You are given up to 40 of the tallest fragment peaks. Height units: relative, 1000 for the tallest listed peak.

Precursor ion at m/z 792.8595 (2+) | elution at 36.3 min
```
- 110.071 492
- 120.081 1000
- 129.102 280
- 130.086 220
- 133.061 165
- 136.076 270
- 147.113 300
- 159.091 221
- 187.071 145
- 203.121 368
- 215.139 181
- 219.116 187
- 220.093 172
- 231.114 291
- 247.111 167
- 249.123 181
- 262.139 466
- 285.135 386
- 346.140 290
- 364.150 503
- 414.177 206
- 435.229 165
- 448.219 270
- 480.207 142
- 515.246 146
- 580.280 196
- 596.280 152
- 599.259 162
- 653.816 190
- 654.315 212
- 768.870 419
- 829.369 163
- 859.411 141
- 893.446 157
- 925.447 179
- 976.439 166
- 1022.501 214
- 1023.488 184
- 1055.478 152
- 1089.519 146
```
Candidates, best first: none found

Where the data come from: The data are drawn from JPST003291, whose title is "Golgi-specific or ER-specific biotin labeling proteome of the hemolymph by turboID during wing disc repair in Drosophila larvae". This one is from Drosophila melanogaster. The study asks which fat body-derived humoral proteins, secreted through the Golgi, support wing imaginal disc repair in Drosophila larvae. Golgi-targeted (Mgat2-V5-TurboID), ER-targeted (BirA*G3-ER) or cytosolic (V5-TurboID) biotin ligases were expressed in the fat body. Biotinylated hemolymph proteins were profiled at 0 h and 6 h after genetic wing disc ablation, or without ablation, in three biological replicates. Sample details: material: larval hemolymph; genotype: fat body Mgat2-V5-TurboID (Golgi-targeted); treatment: wing disc ablation. Digest: trypsin. Fragment spectra were generated by HCD and measured on Q Exactive.